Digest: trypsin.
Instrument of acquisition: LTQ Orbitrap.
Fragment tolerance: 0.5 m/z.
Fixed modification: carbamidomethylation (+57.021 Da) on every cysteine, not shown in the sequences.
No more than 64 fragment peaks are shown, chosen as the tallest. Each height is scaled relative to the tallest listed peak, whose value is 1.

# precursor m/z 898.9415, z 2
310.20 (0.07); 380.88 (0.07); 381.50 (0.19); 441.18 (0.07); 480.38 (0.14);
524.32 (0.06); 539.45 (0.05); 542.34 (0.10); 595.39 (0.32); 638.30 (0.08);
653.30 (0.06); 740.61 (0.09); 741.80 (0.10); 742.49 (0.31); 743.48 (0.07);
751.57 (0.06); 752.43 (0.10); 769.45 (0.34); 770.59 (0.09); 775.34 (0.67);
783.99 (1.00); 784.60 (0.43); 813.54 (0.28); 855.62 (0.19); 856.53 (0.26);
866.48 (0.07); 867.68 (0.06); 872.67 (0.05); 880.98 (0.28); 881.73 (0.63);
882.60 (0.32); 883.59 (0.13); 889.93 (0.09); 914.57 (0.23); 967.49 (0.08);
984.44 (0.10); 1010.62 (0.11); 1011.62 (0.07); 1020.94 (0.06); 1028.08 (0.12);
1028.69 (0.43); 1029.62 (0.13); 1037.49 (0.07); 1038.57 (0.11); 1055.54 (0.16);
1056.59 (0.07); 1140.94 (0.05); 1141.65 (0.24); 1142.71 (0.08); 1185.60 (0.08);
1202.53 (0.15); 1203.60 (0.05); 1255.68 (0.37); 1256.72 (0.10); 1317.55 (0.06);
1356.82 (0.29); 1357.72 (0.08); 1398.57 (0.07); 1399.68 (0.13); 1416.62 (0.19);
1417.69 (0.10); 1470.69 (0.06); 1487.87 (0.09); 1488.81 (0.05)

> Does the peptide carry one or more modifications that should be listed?
Yes, this peptide carries a heavy SILAC label on R16.

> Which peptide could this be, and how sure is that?
DDPLTNLNTAFDVAER(+6)
Assignment confidence: 0.99
Runners-up: none in contention

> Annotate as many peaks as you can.
y3 381.50; b4 441.18; y4 480.38; b5-H2O 524.32; b5 542.34; y5 595.39; b6-H2O 638.30; y6 742.49; y6 isotope 743.48; b7-H2O 751.57; b7-NH3 752.43; b7 769.45; b7 isotope 770.59; y14++ 783.99; y7 813.54; b8-NH3 866.48; precursor-H2O++ 889.93; y8 914.57; b9-NH3 967.49; b9 984.44; y9-H2O 1010.62; y9 1028.69; y9 isotope 1029.62; b10-H2O 1037.49; b10-NH3 1038.57; b10 1055.54; b10 isotope 1056.59; y10 1141.65; y10 isotope 1142.71; b11-NH3 1185.60; b11 1202.53; b11 isotope 1203.60; y11 1255.68; y11 isotope 1256.72; b12 1317.55; y12 1356.82; y12 isotope 1357.72; b13-NH3 1399.68; b13 1416.62; b13 isotope 1417.69; b14-NH3 1470.69; b14 1487.87; b14 isotope 1488.81